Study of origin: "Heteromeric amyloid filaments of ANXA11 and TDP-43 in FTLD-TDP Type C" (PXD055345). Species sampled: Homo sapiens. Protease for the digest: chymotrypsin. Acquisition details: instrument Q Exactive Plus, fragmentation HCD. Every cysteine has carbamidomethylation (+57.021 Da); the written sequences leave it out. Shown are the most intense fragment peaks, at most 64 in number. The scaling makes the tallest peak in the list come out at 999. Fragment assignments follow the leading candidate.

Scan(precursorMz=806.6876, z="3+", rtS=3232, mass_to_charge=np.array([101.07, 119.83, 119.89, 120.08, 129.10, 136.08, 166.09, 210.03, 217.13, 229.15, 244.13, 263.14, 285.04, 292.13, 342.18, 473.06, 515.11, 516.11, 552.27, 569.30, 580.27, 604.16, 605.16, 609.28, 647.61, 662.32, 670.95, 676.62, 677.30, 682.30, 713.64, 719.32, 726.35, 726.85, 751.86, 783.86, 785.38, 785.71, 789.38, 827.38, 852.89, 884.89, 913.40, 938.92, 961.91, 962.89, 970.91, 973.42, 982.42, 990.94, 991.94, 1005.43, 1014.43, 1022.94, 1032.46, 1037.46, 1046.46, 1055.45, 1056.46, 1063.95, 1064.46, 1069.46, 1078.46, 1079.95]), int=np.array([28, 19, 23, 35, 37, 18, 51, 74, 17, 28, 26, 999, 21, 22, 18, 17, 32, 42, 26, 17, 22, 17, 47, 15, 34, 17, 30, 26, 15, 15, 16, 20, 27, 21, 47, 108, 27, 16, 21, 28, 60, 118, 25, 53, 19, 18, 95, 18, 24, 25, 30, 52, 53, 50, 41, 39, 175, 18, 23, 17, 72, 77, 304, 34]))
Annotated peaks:
Q immonium 101.07
F immonium 120.08
y1 166.09
y2 263.14
b9-NH3²⁺ 580.27
b10²⁺ 662.32
b11²⁺ 726.35
b12²⁺ 783.86
b13²⁺ 827.38
b14²⁺ 884.89
b15²⁺ 913.40
b16-H2O²⁺ 961.91
b16²⁺ 970.91
y17²⁺ 973.42
b17-H2O²⁺ 1005.43
b17²⁺ 1014.43
b18-H2O²⁺ 1069.46
b18²⁺ 1078.46
Putative peptide: RRCKLEEM[+15.9949]GFQDSDGDSQPF, 0.99
Modifications: oxidation on M8 | Theoretical neutral mass: 2417.0376 Da | Protein: Septin-8 (SEPTIN8, Q92599) | Location: 301-320 | Species: Homo sapiens | Observed mass: 2417.041 Da | Residues whose order the peaks leave open: R1-C3, K4-F10